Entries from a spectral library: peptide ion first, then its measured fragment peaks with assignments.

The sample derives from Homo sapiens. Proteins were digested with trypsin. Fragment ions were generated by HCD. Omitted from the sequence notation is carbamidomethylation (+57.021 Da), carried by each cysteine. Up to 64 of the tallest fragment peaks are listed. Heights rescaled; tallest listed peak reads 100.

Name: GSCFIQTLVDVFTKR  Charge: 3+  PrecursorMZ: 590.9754
101.070[17][immonium Q] 102.054[12] 105.065[10]
117.065[20][a2] 120.080[57][immonium F] 129.102[10]
131.117[11] 133.042[100][immonium C(cam)] 136.075[11]
145.060[26][b2] 175.118[30][y1] 187.144[16][int TL-28]
196.071[11] 212.104[10][int QT-18] 215.139[16][int TL]
230.114[12][int QT] 233.163[34] 242.150[19][int IQ]
248.070[16][int SC] 259.087[14] 276.170[18][y4(2+)]
280.110[51][int CF-28] 287.080[57][b3-18] 295.605[10]
305.090[31][b3] 308.105[41][int CF] 325.706[16][y5(2+)]
343.199[18][int IQT] 361.153[16] 388.669[14]
389.221[10] 404.266[20][y3] 421.193[18][int CFI]
431.215[22] 432.753[20][y7(2+)] 490.272[14]
536.281[10] 539.825[16][y9(2+)] 548.627[24]
551.326[52][y4] 552.339[13] 561.310[20]
579.978[11] 585.642[39] 594.839[50][y10-18(2+)]
595.330[51][y10-17(2+)] 603.844[35][y10(2+)] 604.360[16]
650.398[37][y5] 660.397[20][y11(2+)] 674.401[19]
699.863[10] 733.939[18] 765.425[94][y6]
814.466[16] 864.490[99][y7] 884.546[20]
977.576[47][y8] 978.615[19] 1078.667[59]
1188.707[11] 1206.689[28][y10] 1207.734[13]
1752.928[10]
Assignment confidence: almost certain